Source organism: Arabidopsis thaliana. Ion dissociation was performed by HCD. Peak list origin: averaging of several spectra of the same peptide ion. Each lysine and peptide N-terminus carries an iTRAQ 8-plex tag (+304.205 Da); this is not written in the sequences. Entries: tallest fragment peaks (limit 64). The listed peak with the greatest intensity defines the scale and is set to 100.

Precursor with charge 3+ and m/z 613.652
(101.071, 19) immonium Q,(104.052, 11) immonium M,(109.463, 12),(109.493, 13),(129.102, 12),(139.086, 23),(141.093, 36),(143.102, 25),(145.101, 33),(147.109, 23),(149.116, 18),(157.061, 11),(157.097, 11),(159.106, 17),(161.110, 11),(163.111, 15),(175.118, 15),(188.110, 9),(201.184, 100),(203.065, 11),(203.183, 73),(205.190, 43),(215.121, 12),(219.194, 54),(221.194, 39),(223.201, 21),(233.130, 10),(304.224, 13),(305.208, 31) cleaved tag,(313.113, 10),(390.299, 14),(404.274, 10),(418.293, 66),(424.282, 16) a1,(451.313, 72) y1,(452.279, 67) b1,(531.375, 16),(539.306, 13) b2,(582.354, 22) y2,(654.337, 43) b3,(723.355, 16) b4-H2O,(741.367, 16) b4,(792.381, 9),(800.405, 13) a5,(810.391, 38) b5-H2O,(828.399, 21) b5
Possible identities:
#1 FSDSSVQSDMK | near certain
Monoisotopic mass: 1837.9341 Da
Bonds covered: 7 of 10
Organism: Arabidopsis thaliana
Order taken from the database: V6-D9